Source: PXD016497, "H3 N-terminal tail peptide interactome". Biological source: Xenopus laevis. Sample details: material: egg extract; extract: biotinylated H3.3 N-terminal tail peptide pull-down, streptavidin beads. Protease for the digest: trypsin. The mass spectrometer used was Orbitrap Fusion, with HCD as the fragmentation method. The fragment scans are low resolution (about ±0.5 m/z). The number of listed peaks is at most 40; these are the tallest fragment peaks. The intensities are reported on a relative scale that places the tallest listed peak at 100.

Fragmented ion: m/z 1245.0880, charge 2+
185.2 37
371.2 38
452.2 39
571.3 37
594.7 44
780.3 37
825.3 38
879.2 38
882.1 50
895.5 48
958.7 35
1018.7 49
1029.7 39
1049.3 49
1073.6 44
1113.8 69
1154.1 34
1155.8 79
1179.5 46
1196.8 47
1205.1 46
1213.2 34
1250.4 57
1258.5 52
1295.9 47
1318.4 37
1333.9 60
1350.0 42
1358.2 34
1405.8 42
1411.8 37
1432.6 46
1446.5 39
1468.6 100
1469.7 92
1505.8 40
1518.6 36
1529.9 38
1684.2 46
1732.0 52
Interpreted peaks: 780.3 y7 | 895.5 y8 | 1155.8 y10 | 1468.6 y13 | 1469.7 y13 isotope
Likeliest peptide: STVSLNGTNFPSELFDTESQSTK
Confidence: low
Next best: none
Neutral mass: 2488.161 Da